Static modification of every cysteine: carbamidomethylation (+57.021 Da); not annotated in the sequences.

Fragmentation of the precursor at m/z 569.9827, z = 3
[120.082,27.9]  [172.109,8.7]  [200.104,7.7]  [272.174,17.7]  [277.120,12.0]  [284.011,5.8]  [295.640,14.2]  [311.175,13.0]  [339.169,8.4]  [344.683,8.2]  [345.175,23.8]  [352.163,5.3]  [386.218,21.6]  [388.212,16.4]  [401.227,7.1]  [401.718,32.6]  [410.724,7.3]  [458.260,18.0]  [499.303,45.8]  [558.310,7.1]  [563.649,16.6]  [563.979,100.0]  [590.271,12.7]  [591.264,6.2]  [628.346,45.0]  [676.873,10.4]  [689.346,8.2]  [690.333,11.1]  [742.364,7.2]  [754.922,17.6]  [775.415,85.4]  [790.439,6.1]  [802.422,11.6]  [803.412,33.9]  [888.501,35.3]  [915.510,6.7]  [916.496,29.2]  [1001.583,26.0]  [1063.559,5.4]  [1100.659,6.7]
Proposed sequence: QAGVN(+0.98)HVLIFELNPR (99%)
Modifications: deamidation on N5; Precursor mass error: +9.3 ppm; Bonds covered: 11 of 14; From protein: Solute carrier family 53 member 1 (XPR1, Q9UBH6); Neutral mass: 1706.926 Da
Interpreted peaks: y2 +PR at 272.17, y3 +N at 386.22, y4 +L at 499.30, y5 +E at 628.35, y6 +F at 775.42, y6++ at 388.21, y7 +I at 888.50, y8 +L at 1001.58, y9 +V at 1100.66, y11++ +N(+0.98)H at 676.87, y13++ +GV at 754.92, y14++ +A at 790.44, b2 +QA at 200.10, b8++ at 410.72, b4-NH3 at 339.17, b6-H2O at 590.27, b6-H2O++ at 295.64, b7-H2O at 689.35, b7-NH3 at 690.33, b7-H2O++ at 345.18, b8-H2O at 802.42, b8-NH3 at 803.41, b8-H2O++ at 401.72, b9-H2O at 915.51, b9-NH3 at 916.50, b9-H2O++ at 458.26, b10-NH3 at 1063.56, a2 at 172.11, precursor-H2O+++ at 563.98, int(FE) at 277.12, int(VN(+0.98)H) at 352.16, immonium F at 120.08

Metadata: Sample source (organism): Homo sapiens. Protease used: trypsin. The fragmentation method was HCD.